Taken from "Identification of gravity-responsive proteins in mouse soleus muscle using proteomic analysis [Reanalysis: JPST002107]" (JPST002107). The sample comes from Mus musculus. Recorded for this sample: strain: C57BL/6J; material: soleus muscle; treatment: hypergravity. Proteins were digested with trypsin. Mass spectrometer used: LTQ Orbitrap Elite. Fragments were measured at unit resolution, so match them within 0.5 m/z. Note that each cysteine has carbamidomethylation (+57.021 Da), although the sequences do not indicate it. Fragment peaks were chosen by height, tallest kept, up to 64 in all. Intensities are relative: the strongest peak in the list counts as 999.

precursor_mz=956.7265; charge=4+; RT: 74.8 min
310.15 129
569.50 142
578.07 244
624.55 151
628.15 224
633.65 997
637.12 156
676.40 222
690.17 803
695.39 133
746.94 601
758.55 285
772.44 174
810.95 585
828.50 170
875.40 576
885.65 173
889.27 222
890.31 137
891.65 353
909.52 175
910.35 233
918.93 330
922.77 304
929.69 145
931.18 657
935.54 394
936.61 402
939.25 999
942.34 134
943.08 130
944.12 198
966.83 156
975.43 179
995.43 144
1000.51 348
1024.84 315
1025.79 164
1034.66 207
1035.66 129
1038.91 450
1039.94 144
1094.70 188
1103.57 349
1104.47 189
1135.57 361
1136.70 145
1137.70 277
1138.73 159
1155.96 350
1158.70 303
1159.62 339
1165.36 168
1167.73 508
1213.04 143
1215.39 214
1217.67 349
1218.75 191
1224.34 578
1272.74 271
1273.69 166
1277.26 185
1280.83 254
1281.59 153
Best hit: SNIDRLEGDHQLLQESLVFDNKHTVYSMEHIR (0.99)
PTMs: none; Formula: C165H259N49O54S; Mass error: +0.6 ppm; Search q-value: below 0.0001; Protein match: Alpha-actinin-3 (Actn3, O88990); Residues the ladder does not order: S1-E7, L13-E15, F19-D20, S27-I31
Fragment ions:
mz,ion
772.44,y6+
935.54,y7+ +Y
1034.66,y8+ +V
1135.57,y9+ +T
1272.74,y10+ +H
637.12,y10++
889.27,y14++
995.43,y16++ +LV
1038.91,y17++ +S
942.34,y23+++
828.50,b7+
885.65,b8+ +G
1000.51,b9+ +D
1137.70,b10+ +H
569.50,b10++
633.65,b11++ +Q
690.17,b12++ +L
918.93,b16++
975.43,b17++ +L
1024.84,b18++ +V
1155.96,b20++ +FD
1213.04,b21++ +N
931.18,b24+++ +KHT
1217.67,b31+++
909.52,b16-H2O++
1035.66,y8+ 13C
1136.70,y9+ 13C
1138.73,b10+ 13C
1273.69,y10+ 13C